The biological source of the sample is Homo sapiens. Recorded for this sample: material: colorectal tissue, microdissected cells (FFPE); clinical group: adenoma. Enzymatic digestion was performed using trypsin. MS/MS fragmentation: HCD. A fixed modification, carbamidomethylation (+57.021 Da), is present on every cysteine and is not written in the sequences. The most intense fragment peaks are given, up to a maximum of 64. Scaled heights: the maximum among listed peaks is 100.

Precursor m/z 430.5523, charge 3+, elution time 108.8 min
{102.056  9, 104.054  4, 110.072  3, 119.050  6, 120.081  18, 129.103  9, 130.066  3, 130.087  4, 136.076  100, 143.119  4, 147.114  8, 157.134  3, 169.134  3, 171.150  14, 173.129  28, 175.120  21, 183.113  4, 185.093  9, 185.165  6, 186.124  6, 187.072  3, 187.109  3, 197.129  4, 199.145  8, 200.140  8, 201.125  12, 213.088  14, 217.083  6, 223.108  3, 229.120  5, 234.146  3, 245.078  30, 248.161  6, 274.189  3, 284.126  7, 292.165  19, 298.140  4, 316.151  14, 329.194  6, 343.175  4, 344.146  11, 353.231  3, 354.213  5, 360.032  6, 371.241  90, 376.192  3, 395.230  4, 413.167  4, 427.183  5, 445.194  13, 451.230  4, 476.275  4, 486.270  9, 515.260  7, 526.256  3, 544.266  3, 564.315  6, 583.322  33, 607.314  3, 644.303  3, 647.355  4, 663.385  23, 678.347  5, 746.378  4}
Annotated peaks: y1 175.120, y2 274.189, y3 371.241, y3^2 186.124, y4 486.270, y5 583.322, y5^2 292.165, b2 201.125, b3 316.151, b4 445.194, b5 544.266, y3-H2O 353.231, y3-NH3 354.213, b2-H2O 183.113, b3-H2O 298.140, b4-H2O 427.183, b5-H2O 526.256, a2 173.129, internal PV-CO 169.134, internal PD-CO 185.093, internal PV 197.129, internal PD 213.088, internal DE-CO 217.083, internal LD 229.120, internal DE 245.078, internal DEV 344.146, immonium E 102.056, immonium Y 136.076
Matches:
#1 SLDEVYPDPVR: secure
Elemental formula: C57H88N14O20
Mass error: +4.0 ppm
Intensity explained: 69%
Bonds covered: 9 of 10
From protein: Alanine--tRNA ligase, mitochondrial (AARS2, Q5JTZ9)
Organism: Homo sapiens